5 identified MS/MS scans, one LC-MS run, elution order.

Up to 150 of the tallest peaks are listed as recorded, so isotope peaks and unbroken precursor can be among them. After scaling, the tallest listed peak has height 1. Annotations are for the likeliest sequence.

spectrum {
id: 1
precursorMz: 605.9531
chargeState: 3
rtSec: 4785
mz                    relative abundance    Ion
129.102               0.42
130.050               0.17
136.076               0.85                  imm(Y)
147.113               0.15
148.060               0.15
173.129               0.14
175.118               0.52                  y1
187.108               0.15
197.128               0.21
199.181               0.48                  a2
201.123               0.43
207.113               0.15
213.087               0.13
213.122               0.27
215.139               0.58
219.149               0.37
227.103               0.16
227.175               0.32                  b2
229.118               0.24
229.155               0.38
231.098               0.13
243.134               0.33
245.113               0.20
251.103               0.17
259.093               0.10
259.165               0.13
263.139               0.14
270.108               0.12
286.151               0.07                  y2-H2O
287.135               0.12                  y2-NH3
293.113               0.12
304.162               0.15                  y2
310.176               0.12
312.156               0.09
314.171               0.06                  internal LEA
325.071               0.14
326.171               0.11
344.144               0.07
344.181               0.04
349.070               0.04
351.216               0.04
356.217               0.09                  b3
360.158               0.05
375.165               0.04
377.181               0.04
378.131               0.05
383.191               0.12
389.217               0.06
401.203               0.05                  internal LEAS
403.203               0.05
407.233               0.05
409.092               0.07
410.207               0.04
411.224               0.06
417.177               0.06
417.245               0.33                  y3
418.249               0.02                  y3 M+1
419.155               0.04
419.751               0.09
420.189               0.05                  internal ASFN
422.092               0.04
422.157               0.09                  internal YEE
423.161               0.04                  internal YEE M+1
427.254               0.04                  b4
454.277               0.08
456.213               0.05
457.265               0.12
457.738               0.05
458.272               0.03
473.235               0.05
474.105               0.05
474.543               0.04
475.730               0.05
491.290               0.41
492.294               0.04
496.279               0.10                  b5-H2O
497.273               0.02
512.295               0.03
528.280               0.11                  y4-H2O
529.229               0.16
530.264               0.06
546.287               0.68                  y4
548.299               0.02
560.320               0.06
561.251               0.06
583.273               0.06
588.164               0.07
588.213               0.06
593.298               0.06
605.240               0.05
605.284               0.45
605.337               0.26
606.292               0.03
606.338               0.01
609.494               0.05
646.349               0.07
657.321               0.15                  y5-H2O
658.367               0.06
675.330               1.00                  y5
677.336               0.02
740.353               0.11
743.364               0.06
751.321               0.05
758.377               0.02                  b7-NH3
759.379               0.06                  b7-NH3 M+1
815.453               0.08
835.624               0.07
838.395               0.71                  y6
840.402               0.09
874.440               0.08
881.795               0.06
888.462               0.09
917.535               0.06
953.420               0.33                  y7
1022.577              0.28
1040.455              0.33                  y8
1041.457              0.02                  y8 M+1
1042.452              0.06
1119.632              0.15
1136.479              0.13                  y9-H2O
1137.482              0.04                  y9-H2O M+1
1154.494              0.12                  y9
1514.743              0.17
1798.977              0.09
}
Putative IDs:
1. ILEASFNSDYEEIER selected as M+1 (0.99)
Modified residues: none
Bonds covered: 12 of 14
Residues the ladder does not order: S5-F6

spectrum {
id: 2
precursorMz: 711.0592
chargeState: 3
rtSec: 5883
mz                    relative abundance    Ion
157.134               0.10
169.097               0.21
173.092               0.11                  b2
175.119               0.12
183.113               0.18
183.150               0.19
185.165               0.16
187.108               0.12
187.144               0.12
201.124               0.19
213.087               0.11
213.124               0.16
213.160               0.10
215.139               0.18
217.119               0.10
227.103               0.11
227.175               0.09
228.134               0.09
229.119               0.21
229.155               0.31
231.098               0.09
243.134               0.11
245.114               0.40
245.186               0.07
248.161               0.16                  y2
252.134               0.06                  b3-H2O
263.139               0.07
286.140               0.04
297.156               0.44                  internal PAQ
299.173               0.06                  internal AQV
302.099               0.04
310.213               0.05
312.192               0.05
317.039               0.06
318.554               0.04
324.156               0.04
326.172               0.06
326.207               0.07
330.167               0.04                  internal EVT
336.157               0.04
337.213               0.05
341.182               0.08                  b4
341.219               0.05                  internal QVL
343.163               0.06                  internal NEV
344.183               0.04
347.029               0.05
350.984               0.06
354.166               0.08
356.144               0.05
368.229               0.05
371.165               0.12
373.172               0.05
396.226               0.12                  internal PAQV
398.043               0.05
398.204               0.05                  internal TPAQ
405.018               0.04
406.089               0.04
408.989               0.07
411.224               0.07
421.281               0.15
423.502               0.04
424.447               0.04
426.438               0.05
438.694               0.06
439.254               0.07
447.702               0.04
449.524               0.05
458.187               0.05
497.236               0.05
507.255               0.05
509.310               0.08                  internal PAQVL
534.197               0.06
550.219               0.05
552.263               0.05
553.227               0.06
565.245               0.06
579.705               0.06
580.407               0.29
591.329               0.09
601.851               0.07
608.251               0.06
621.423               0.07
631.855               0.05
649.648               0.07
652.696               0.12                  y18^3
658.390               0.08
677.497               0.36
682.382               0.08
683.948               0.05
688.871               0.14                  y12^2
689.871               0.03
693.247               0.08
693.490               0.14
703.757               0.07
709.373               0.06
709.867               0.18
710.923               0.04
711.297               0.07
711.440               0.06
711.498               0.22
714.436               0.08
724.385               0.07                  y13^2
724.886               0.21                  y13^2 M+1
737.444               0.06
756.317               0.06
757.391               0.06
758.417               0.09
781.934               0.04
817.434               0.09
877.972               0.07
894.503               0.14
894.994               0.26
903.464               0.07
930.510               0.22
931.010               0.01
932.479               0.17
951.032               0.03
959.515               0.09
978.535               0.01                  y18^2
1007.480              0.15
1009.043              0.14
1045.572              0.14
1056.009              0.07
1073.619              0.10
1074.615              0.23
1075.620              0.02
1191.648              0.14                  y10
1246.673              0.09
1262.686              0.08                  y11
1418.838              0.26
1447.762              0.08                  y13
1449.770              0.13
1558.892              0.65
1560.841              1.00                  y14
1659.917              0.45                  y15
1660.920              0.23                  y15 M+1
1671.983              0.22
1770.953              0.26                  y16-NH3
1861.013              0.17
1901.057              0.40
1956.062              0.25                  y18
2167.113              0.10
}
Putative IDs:
1. ATPAQVLANAFGLRQNEVTK selected as M+3 (0.85)
Modified residues: none
Bonds covered: 9 of 19
Residues the ladder does not order: A1-T2, P3-A4, F11-V18, T19-K20

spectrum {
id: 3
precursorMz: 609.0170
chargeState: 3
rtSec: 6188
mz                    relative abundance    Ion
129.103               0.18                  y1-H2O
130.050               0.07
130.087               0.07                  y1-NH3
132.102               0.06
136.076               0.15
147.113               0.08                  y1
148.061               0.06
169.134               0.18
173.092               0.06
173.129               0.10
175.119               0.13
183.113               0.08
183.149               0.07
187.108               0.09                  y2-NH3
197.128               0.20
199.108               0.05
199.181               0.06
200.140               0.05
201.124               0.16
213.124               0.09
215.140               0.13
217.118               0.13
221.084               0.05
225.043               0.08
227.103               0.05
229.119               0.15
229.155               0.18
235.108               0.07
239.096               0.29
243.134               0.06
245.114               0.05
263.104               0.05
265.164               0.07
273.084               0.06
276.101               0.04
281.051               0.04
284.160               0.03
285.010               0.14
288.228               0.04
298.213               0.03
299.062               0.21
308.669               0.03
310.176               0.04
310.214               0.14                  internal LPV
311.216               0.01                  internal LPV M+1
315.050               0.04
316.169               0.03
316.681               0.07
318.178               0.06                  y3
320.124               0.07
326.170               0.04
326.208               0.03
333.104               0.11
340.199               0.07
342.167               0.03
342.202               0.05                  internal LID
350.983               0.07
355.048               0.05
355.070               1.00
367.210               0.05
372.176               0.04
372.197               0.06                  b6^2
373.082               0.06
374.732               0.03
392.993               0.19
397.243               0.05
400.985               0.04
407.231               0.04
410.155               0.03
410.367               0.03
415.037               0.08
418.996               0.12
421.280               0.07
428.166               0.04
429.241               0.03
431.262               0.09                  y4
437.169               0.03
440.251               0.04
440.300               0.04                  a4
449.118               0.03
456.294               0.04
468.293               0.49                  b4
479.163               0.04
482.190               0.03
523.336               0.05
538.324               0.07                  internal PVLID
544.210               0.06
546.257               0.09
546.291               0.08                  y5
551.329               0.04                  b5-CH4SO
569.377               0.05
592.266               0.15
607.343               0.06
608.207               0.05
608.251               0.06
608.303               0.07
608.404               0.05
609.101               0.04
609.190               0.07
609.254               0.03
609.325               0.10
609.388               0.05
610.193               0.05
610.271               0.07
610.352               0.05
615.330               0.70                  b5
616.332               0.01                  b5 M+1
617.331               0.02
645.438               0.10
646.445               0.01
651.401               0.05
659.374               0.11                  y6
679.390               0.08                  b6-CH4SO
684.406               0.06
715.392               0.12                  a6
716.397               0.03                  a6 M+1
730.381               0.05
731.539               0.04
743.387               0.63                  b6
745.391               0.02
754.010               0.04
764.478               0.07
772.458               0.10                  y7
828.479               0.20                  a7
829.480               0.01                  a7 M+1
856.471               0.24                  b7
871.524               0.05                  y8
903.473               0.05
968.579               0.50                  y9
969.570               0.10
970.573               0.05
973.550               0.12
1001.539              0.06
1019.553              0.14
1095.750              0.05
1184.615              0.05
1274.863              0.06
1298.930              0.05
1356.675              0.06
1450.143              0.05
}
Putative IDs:
1. RTPLM[Oxidation]QLPVLIDLNGK selected as M+1 (0.99)
Modified residues: oxidation on M5
Bonds covered: 11 of 15
Residues the ladder does not order: R1-L4, N14-G15

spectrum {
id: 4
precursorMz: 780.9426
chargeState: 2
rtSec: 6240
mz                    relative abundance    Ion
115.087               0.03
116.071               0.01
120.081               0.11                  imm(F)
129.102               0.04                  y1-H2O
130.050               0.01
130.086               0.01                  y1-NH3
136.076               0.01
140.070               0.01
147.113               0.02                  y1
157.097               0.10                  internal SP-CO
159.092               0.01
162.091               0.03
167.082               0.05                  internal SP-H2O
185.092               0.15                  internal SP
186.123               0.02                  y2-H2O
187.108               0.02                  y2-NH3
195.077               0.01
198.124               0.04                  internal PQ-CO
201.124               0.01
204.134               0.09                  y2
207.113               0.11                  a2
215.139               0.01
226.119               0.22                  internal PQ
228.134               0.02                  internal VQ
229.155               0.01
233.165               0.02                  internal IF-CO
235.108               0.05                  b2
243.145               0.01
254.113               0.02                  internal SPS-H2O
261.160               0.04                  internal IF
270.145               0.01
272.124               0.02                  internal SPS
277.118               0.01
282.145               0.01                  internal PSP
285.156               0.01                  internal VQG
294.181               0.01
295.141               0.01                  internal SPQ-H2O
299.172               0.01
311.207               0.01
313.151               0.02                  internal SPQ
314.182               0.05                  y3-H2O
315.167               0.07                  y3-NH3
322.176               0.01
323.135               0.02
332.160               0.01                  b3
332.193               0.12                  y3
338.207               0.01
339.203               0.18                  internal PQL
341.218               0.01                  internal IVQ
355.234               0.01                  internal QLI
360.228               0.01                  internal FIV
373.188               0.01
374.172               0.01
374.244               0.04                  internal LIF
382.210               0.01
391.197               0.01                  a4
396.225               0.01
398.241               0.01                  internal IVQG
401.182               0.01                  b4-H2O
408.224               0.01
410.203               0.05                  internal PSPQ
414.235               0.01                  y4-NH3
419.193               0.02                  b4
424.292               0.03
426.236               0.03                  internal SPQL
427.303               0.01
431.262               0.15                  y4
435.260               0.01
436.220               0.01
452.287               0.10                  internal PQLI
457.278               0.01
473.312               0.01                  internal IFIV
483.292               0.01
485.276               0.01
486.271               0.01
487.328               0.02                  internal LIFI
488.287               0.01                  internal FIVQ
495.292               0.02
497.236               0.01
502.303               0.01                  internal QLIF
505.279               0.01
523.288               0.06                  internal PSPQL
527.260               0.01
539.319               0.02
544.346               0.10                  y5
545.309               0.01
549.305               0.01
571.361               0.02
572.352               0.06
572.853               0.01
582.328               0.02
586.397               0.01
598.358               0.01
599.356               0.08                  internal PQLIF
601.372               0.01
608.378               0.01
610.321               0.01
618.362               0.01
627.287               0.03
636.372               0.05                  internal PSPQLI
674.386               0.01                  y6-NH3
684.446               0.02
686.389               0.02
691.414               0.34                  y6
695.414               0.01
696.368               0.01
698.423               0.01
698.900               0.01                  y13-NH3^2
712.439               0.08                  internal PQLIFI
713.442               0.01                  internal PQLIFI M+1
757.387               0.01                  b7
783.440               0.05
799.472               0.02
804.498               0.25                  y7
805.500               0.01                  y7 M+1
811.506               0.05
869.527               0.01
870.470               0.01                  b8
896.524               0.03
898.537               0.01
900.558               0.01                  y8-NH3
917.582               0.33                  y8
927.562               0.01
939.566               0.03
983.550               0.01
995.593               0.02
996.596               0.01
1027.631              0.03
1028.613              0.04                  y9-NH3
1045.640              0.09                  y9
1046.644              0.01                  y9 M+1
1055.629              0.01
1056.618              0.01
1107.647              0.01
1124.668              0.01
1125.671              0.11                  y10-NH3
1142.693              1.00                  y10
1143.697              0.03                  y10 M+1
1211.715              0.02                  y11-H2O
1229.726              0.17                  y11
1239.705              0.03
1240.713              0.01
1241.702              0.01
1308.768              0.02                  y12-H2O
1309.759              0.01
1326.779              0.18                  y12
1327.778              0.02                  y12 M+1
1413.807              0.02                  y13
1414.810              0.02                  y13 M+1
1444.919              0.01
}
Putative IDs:
1. FSPSPQLIFIVQGK (0.99)
Modified residues: none
Bonds covered: 13 of 13
Residues the ladder does not order: none

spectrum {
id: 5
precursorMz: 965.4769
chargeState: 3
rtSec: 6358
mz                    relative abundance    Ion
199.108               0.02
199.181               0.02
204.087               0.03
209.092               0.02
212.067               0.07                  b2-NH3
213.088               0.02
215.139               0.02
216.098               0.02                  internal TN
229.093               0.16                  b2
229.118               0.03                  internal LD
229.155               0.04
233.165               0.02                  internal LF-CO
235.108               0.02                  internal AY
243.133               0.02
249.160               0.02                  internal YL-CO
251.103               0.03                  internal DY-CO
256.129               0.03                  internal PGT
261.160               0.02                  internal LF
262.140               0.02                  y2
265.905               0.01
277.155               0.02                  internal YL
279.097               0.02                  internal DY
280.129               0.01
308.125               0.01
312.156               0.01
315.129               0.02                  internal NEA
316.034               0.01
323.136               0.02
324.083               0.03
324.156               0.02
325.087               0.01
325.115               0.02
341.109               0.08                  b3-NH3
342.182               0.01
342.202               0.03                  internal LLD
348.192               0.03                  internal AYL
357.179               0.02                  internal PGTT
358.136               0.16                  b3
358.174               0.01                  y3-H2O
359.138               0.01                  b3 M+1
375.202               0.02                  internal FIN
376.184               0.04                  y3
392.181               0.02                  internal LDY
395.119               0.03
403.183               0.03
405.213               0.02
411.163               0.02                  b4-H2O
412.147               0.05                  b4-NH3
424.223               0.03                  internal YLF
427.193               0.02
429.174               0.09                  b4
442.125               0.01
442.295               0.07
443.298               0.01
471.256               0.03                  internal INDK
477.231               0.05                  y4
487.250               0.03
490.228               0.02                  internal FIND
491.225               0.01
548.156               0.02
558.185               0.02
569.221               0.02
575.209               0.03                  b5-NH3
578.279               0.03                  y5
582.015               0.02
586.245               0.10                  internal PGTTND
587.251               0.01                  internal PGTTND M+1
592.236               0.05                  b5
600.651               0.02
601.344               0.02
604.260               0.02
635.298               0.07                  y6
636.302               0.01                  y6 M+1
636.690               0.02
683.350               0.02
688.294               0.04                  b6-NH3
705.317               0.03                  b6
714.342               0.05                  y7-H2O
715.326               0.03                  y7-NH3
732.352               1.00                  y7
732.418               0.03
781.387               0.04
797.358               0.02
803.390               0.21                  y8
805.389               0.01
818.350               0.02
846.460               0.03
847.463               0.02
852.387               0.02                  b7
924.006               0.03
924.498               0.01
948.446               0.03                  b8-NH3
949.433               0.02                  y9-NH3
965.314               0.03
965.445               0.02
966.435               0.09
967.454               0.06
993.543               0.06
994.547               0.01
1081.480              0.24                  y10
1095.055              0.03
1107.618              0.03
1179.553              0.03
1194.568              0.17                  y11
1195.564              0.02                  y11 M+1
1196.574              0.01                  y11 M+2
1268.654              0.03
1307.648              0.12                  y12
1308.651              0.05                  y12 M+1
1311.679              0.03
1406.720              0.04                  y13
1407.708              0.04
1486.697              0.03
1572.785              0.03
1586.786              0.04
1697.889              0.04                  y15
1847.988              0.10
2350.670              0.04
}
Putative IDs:
1. NNEAYLFINDKYVLLDYAPGTTNDK selected as M+3 (0.90)
2. NNEAYLFIN[Deamidated]DKYVLLDYAPGTTNDK selected as M+2 (0.05)
The 1 Da shift has two readings: isotope or deamidation.
Modified residues: none
Bonds covered: 18 of 24
Residues the ladder does not order: I8-D10, K11-Y12, D16-Y17, D24-K25

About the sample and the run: Protein cleavage by trypsin. Measurements were performed with Q Exactive as the instrument.